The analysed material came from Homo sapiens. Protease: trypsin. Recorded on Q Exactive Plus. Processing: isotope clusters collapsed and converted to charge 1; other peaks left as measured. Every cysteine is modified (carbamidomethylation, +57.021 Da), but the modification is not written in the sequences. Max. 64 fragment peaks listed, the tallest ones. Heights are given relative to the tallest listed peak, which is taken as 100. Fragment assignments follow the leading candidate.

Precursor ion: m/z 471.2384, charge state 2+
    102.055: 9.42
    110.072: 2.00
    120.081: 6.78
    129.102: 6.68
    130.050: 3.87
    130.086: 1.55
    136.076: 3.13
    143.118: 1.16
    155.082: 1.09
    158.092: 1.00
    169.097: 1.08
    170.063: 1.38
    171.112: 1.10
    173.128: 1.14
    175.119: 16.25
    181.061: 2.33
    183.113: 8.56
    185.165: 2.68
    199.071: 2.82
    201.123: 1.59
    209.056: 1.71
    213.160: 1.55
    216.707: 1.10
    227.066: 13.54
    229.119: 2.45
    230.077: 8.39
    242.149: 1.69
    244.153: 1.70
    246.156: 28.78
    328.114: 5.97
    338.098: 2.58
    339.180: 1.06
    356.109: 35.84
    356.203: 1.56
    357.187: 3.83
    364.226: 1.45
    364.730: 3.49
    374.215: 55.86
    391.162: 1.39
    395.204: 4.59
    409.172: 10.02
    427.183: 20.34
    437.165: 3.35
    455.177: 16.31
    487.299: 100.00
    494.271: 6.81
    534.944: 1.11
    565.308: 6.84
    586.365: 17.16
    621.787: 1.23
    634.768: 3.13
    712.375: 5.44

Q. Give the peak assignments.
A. 175.119 y(1)+ | 246.156 y(2)+ | 374.215 y(3)+ | 487.299 y(4)+ | 244.153 y(4)++ | 586.365 y(5)+ | 227.066 b(2)+ | 356.109 b(3)+ | 455.177 b(4)+ | 158.092 y(1)-NH3+ | 356.203 y(3)-H2O+ | 357.187 y(3)-NH3+ | 209.056 b(2)-H2O+ | 338.098 b(3)-H2O+ | 437.165 b(4)-H2O+ | 199.071 a(2)+ | 328.114 a(3)+ | 427.183 a(4)+ | 185.165 internal-VL-CO | 201.123 internal-EV-CO | 213.160 internal-VL | 229.119 internal-EV | 242.149 internal-LQ | 102.055 immonium E

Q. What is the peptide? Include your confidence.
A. (pyro)-QDEVLQAR
Probability correct: 0.99
Runners-up: n/a

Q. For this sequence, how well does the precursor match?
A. m/z (calc) = 471.2380; error = +0.9 ppm.

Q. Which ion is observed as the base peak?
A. The peak at m/z 487.299 is assigned to y(4)+, which represents the last 4 residues (LQAR), charge 1+.